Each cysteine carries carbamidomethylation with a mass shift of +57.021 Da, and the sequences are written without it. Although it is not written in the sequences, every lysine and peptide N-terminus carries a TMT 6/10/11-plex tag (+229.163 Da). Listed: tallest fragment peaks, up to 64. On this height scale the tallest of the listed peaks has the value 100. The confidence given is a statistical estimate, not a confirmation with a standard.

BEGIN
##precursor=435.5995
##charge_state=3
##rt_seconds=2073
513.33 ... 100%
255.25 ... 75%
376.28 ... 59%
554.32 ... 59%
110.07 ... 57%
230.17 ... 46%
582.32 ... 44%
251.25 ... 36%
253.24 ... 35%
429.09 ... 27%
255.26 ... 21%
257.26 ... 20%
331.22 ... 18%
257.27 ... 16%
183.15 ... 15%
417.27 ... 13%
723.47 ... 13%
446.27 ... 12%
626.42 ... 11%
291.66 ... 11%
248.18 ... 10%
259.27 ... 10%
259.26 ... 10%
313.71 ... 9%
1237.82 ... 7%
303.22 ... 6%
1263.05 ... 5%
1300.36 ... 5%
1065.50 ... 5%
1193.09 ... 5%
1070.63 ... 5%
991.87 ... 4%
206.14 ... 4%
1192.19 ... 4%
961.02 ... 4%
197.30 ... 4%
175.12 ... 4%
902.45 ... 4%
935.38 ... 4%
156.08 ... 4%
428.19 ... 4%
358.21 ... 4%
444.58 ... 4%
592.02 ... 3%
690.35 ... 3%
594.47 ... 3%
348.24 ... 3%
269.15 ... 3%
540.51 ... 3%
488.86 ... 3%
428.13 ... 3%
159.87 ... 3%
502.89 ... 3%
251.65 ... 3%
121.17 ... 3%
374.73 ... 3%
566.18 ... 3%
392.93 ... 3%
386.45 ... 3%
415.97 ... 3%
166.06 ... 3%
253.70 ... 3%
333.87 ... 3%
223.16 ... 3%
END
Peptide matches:
* TNHPLHK 90%
Formula: C53[13C]8H99N15[15N]2O14 | Error: +0.0 ppm | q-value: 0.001
What each peak is: 513.33 y2 | 376.28 y1 | 554.32 a3 | 110.07 immonium H | 230.17 cleaved tag | 582.32 b3 | 331.22 b1 | 417.27 a2 | 723.47 y4 | 626.42 y3 | 291.66 b3^2 | 313.71 y3^2 | 303.22 a1

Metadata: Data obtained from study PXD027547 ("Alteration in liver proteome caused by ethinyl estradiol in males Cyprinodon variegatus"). The sample was prepared from Cyprinodon variegatus. The sample: run type: fraction series; material: liver; sex: male; TMT mix: 5 ethinyl estradiol 100 ng/L pools and 5 solvent control (DMSO) pools; time: 7 days exposure. Protein digestion was performed with trypsin. Acquisition instrument: LTQ Orbitrap Elite.